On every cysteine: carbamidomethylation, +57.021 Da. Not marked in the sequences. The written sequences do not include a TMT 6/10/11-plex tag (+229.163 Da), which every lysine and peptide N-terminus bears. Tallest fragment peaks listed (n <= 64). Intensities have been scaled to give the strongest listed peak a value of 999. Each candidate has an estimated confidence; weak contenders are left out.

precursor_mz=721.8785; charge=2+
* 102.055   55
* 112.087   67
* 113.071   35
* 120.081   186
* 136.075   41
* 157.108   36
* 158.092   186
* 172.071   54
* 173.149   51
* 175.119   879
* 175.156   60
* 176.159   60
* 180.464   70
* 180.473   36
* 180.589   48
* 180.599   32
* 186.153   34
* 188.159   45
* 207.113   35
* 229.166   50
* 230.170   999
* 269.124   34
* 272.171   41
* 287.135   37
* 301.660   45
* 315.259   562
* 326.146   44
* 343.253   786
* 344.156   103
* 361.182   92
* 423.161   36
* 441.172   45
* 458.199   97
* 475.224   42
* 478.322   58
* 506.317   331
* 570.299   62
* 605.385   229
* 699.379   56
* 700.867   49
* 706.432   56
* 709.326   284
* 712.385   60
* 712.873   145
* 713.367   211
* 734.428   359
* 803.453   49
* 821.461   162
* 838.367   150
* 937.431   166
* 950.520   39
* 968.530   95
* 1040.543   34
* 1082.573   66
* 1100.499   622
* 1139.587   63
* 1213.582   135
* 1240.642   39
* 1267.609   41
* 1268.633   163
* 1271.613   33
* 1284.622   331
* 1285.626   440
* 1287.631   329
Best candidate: IYVESFNGER, probability 0.99
Modified residues: only the fixed ones | Molecular formula: C62[13C]4H100N15[15N]O20 | Theoretical neutral mass: 1441.7404 Da | Precursor mass error: +1.4 ppm | Matched intensity: 76% | Cleavages seen: 9 of 9 | Neutral mass: 1441.742 Da | Residues the ladder does not order: none
Matched peaks: {"175.119": "y_1", "361.182": "y_3", "475.224": "y_4", "709.326": "y_6", "838.367": "y_7", "937.431": "y_8", "1100.499": "y_9", "343.253": "b_1", "506.317": "b_2", "605.385": "b_3", "734.428": "b_4", "821.461": "b_5", "968.530": "b_6", "1082.573": "b_7", "1139.587": "b_8", "1268.633": "b_9", "157.108": "y_1-H2O", "158.092": "y_1-NH3", "287.135": "y_2-NH3", "344.156": "y_3-NH3", "458.199": "y_4-NH3", "803.453": "b_5-H2O", "950.520": "b_6-H2O", "315.259": "a_1", "478.322": "a_2", "706.432": "a_4", "1240.642": "a_9", "712.873": "precursor-H2O^2", "713.367": "precursor-NH3^2", "172.071": "NG internal", "102.055": "imm(E)", "112.087": "imm(R-NH3)", "120.081": "imm(F)", "136.075": "imm(Y)", "230.170": "whole tag"}

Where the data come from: Biological source: Oceanidesulfovibrio marinus. Conditions of this sample: run type: fraction series; strain: CS1; material: cells. Cleavage enzyme: trypsin. Precursors were fragmented using HCD; instrument: Q Exactive Plus.